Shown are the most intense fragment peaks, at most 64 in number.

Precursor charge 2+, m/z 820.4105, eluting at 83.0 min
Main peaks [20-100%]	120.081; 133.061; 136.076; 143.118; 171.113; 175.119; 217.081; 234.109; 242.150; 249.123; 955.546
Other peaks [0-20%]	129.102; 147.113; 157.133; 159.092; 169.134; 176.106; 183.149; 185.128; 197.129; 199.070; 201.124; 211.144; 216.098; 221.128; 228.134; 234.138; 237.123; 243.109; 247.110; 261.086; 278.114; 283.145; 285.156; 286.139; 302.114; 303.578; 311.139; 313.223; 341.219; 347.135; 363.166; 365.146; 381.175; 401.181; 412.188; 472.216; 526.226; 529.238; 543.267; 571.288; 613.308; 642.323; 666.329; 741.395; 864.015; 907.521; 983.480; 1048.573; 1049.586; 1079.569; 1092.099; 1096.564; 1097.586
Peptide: GIAVDWVAGNLYFTN
Certainty: very high
Modified residues: none; Elemental formula: C77H110N18O22; Monoisotopic mass: 1638.8042 Da; Precursor error: +1.4 ppm; Share of listed intensity explained: 64%; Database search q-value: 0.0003; Protein match: Low-density lipoprotein receptor-related protein 2 (LRP2, F1N6H1); Location: 2145-2159; Observed mass: 1638.806 Da; Peptide ends: one end was not made by the enzyme; Residues whose order the peaks leave open: G1-I2, D5-W6, A8-N10
Peak identities:
ion	m/z
y1	133.061
y2	234.109
y3	381.175
b2	171.113
b3	242.150
b4	341.219
b6	642.323
b7	741.395
b10	983.480
b11	1096.564
y2-H2O	216.098
y2-NH3	217.081
y3-H2O	363.166
y4-H2O	526.226
a2	143.118
a4	313.223
int IA-CO	157.133
int IA	185.128
int FT-CO	221.128
int NL	228.134
int AGN	243.109
int FT	249.123
int YF-CO	283.145
int GNL	285.156
int AVD	286.139
int DW	302.114
int YF	311.139
int VDW	401.181
int YFT	412.188
int AVDW	472.216
imm F	120.081
imm Y	136.076
imm W	159.092

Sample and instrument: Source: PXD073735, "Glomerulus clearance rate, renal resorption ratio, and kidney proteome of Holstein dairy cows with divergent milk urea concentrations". Sample: Bos taurus. Recorded for this sample: strain: German Holstein; material: kidney cortex and medulla; medium: total mixed ration, 15% crude protein. Digestion of the proteins employed trypsin. Data acquired on Q Exactive HF.